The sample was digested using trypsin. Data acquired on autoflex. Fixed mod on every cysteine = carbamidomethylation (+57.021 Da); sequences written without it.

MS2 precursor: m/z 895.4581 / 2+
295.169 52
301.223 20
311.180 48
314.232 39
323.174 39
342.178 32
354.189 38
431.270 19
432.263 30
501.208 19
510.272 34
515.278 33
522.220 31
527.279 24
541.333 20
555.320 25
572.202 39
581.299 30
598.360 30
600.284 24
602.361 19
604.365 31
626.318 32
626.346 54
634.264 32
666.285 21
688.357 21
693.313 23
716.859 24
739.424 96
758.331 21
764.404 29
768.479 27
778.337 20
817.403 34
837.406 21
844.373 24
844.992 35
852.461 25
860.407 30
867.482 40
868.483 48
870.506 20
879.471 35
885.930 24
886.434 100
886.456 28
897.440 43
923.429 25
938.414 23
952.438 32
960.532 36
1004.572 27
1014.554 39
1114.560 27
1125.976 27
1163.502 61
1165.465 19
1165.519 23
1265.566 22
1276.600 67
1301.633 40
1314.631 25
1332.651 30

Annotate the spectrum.
y3 432.263, y5 602.361, y6 739.424, y7 867.482, y8 1014.554, y11 1332.651, y14²⁺ 817.403, b9 923.429, b12 1301.633, y11-H2O 1314.631, y15-NH3²⁺ 837.406, b6-H2O 600.284, parent-H2O²⁺ 886.456

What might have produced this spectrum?
VGTTVCSAFQHLGWVK [99%]

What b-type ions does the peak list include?
b9 and b12.